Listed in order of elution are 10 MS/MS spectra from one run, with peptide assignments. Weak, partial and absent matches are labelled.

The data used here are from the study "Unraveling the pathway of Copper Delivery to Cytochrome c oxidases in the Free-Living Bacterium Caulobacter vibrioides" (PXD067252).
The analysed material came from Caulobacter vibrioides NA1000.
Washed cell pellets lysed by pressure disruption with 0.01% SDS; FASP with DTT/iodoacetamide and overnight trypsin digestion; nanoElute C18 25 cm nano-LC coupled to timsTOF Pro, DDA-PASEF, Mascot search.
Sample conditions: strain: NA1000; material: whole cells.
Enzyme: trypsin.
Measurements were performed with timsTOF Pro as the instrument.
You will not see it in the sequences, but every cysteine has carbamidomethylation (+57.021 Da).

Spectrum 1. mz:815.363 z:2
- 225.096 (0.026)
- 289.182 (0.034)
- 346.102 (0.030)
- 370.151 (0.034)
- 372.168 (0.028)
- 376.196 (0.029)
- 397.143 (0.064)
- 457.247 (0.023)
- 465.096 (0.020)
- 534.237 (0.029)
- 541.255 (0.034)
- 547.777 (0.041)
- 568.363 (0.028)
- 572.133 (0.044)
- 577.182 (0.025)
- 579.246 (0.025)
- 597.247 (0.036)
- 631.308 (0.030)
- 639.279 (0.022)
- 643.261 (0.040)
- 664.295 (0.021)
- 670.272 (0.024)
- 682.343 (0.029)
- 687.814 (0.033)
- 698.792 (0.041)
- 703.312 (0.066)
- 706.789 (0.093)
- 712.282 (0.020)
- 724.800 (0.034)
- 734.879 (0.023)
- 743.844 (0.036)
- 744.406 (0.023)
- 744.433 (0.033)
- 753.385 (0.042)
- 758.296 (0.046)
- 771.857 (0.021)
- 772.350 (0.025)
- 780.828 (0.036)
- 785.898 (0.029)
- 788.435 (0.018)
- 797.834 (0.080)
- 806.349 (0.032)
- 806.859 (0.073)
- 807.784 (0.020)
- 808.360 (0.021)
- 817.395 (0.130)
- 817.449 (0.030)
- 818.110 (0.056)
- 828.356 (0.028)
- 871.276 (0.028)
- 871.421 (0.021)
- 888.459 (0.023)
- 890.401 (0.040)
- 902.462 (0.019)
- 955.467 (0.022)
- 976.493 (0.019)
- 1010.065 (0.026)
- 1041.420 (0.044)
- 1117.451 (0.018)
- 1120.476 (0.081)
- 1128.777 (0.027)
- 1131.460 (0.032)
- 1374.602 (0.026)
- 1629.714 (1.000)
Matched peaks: -
Best candidate: no confident match

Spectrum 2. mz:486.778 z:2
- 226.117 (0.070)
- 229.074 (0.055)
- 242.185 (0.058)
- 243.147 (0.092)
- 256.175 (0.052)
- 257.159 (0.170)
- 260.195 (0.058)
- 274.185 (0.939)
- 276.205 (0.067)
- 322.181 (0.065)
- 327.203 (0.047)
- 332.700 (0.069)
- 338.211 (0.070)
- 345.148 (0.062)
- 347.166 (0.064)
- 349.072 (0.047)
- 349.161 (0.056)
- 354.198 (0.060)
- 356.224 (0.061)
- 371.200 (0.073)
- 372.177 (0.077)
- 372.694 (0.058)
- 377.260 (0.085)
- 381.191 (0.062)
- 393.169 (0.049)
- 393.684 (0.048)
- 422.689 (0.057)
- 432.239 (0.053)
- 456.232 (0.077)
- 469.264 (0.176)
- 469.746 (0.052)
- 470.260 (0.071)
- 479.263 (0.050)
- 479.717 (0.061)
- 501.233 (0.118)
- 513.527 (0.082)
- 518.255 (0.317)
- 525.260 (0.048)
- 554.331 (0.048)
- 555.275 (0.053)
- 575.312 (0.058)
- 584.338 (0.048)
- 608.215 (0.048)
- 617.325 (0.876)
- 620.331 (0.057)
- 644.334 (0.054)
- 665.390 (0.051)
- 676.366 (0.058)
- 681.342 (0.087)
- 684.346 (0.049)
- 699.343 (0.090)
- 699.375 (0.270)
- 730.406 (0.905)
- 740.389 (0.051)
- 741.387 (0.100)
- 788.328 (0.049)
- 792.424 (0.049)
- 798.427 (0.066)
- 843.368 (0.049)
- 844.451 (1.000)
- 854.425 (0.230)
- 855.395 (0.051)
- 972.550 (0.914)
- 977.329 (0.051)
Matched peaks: -
Best candidate: no peptide assigned

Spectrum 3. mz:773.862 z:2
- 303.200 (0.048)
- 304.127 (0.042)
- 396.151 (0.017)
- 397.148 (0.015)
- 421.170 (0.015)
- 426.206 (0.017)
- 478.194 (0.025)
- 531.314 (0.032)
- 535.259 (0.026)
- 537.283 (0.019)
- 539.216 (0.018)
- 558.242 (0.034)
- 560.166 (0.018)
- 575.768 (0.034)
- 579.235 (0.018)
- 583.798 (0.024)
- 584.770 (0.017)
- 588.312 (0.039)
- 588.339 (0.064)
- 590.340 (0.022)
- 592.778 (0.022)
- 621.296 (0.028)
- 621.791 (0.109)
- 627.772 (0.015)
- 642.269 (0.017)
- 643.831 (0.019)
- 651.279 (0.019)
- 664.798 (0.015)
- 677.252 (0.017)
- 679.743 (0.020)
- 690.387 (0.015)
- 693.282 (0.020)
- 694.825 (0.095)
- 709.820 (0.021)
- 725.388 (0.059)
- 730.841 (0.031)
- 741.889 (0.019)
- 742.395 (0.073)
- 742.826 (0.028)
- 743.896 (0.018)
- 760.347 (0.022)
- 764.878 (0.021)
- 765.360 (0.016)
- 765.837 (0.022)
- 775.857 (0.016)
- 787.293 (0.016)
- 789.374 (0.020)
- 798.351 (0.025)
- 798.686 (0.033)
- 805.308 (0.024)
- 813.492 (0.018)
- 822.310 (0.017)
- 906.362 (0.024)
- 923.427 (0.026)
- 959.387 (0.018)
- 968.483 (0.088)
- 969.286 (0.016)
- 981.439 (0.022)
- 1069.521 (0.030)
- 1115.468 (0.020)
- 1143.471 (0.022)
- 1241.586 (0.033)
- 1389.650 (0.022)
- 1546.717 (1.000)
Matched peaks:
* 303.200 = y3 +GVK
* 531.314 = y5 +VE
* 588.339 = y6 +G
* 725.388 = y7 +H
* 478.194 = b5
* 579.235 = b6 +T
* 693.282 = b7 +N
* 642.269 = b13-NH3++
Best candidate: SAFGDTNQHGVEGVK at M+1 (prob. 0.45); or something unlisted (prob. 0.55)

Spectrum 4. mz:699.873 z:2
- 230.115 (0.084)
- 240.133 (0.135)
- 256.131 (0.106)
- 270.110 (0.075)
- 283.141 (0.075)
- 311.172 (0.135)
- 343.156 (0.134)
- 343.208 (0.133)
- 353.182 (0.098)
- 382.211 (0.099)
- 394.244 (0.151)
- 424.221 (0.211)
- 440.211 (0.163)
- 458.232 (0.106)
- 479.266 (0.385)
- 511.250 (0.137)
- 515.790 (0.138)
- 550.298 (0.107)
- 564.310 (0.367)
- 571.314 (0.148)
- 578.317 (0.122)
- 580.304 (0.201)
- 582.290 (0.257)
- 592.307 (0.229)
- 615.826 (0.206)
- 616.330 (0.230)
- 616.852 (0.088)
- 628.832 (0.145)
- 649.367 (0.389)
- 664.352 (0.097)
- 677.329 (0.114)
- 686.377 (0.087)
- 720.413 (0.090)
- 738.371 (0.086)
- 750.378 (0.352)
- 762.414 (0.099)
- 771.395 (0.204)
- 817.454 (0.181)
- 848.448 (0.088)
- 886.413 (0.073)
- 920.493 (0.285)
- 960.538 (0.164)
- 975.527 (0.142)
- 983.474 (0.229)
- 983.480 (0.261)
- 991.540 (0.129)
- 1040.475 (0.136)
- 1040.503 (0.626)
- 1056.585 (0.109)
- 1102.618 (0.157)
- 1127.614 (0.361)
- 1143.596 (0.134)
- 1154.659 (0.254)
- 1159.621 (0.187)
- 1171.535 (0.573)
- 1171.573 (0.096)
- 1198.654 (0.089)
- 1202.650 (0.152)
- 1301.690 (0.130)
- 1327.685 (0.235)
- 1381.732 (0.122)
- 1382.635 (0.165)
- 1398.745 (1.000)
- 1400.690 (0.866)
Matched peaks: -
Best candidate: unassigned
Seems to contain ions of: TQMGPDAEIDAPR (2+), giving b2 230.115, y3 343.208, y4 458.232, y7 771.395, y9 983.480, y10 1040.503, y11 1171.535

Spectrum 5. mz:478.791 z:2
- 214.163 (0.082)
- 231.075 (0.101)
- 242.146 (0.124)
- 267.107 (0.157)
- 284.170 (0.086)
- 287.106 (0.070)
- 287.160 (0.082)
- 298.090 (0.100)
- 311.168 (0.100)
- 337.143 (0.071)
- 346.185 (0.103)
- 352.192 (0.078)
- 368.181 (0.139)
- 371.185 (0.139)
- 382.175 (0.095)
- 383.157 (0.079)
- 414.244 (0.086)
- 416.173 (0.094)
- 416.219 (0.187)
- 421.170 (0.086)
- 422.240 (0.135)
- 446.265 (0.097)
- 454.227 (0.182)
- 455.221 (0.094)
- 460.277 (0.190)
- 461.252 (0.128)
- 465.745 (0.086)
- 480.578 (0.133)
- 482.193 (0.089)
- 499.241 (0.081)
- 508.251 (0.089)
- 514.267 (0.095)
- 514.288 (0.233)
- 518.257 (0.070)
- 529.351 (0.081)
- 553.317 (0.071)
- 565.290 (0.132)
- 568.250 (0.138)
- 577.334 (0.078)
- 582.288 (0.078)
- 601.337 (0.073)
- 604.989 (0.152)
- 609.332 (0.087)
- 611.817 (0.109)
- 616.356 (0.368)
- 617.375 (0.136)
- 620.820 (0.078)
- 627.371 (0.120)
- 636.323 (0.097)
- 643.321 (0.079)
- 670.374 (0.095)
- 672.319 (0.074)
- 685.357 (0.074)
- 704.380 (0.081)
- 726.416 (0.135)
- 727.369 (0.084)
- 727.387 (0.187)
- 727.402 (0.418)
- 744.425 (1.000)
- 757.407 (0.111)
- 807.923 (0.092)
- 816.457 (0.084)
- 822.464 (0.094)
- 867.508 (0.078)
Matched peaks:
* 460.277 = y4
* 616.356 = y6 +GV
* 744.425 = y7 +Q
* 726.416 = y7-H2O
* 727.402 = y7-NH3
Best candidate: VLQGVDVVK (prob. 0.75); or something unlisted (prob. 0.25)

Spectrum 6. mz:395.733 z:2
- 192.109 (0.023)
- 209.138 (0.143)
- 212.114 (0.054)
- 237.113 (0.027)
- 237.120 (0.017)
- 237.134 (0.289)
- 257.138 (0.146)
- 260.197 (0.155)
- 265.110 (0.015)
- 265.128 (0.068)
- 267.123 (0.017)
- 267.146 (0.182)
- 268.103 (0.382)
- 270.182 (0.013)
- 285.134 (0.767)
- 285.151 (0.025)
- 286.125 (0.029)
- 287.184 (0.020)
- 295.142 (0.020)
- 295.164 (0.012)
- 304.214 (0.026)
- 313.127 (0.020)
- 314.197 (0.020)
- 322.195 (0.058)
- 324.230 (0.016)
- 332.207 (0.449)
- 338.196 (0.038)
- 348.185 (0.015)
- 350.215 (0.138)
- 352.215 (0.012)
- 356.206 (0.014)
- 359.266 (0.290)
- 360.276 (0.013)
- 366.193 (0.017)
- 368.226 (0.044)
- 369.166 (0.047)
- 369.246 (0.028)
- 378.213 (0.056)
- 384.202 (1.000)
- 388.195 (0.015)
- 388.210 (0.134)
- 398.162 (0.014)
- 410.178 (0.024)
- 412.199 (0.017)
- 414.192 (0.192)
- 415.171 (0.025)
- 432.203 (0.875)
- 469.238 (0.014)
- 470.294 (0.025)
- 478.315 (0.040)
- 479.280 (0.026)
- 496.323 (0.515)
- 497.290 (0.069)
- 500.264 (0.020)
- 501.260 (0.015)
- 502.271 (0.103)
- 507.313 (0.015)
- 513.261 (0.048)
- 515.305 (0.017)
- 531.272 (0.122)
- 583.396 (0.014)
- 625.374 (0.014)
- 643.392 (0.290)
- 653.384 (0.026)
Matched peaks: -
Best candidate: unknown

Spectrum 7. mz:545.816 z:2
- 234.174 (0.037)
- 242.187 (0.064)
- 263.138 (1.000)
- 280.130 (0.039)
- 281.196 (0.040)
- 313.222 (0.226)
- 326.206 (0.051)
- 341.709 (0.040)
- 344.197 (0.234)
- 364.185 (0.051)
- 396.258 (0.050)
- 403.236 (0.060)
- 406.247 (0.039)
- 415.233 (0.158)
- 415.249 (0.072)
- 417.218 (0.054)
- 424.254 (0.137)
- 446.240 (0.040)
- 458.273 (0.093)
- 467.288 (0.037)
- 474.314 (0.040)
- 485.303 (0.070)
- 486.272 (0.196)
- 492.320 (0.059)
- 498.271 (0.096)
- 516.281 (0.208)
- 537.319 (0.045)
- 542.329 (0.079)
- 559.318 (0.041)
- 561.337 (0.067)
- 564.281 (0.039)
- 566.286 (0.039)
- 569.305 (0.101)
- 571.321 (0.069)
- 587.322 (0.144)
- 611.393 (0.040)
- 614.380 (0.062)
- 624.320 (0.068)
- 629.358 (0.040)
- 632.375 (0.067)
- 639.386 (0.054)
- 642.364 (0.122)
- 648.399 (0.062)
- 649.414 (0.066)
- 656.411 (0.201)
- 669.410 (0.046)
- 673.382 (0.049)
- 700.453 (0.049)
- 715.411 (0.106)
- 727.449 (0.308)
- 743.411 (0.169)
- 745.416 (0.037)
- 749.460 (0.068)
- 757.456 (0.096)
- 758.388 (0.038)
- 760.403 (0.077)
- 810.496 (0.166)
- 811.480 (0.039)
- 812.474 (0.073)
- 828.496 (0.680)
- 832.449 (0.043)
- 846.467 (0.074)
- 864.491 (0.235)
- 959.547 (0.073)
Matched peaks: -
Best candidate: not identified

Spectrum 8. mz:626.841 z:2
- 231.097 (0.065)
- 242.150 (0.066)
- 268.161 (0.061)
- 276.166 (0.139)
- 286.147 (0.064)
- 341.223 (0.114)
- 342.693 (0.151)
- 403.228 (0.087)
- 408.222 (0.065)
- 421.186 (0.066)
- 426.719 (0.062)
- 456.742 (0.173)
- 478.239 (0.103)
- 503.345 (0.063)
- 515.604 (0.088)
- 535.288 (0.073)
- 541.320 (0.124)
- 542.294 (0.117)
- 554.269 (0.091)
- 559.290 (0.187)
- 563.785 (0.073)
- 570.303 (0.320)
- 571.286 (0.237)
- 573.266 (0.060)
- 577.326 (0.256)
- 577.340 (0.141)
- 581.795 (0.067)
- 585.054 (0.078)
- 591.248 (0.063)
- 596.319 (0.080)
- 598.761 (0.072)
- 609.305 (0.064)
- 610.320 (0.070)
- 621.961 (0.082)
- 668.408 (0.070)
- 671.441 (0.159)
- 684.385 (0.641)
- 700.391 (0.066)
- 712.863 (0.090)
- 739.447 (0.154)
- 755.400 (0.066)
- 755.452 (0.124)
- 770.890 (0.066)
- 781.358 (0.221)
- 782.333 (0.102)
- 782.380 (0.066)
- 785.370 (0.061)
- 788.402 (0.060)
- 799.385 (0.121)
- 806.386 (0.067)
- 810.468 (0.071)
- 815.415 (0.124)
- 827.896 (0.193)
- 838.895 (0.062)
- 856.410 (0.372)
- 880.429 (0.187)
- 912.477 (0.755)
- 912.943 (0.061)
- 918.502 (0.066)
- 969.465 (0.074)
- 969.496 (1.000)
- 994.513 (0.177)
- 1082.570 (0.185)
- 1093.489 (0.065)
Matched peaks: -
Best candidate: unassigned

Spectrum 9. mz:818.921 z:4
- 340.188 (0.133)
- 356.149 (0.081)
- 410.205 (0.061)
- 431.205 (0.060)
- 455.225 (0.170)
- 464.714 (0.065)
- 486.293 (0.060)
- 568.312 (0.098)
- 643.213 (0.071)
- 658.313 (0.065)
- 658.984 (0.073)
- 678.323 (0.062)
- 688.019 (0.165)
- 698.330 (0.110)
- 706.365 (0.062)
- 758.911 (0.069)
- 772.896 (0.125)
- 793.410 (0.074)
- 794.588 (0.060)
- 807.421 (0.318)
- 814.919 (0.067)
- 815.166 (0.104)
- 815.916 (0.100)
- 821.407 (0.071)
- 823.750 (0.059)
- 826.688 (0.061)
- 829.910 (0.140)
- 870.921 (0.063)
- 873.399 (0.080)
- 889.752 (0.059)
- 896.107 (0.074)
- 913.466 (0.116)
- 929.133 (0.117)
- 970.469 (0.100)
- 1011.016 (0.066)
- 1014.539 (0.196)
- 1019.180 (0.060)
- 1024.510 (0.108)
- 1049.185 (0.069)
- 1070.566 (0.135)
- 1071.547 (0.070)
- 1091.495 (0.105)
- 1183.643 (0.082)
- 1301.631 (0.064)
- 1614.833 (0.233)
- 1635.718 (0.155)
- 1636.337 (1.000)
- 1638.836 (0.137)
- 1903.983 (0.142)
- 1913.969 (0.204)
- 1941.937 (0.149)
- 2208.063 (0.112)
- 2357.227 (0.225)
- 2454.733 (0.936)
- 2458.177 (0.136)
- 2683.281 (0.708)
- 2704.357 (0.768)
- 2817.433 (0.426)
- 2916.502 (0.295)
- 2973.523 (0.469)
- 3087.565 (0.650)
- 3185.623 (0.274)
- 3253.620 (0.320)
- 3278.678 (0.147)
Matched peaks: -
Best candidate: unidentified
Seems to contain ions of: SPNGVLPEIVERDDHPWFIGVQYHPELK (4+), giving b5 455.225, y4 486.293, b6 568.312, y9 1070.566, y10 1183.643, b17 1941.937, y22 2704.357, y23 2817.433, y24 2916.502, y25 2973.523, y26 3087.565

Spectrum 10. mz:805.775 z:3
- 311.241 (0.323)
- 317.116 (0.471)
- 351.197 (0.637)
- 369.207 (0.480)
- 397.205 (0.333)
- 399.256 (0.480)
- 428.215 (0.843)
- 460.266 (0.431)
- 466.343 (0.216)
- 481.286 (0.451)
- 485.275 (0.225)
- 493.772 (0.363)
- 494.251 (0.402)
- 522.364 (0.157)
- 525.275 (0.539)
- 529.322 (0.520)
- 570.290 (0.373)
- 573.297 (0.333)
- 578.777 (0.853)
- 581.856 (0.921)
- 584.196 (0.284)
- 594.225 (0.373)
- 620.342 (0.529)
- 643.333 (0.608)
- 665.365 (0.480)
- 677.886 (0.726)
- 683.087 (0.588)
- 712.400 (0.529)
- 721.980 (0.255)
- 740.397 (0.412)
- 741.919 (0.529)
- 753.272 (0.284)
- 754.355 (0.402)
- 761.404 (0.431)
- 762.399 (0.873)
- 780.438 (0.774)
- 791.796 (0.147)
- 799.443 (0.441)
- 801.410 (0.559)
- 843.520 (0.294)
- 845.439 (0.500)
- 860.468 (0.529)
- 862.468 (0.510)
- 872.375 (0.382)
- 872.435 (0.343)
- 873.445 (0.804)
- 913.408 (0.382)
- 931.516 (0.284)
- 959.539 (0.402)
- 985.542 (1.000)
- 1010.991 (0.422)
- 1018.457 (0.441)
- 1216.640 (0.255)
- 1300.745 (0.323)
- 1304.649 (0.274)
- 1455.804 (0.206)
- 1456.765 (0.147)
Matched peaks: -
Best candidate: no peptide assigned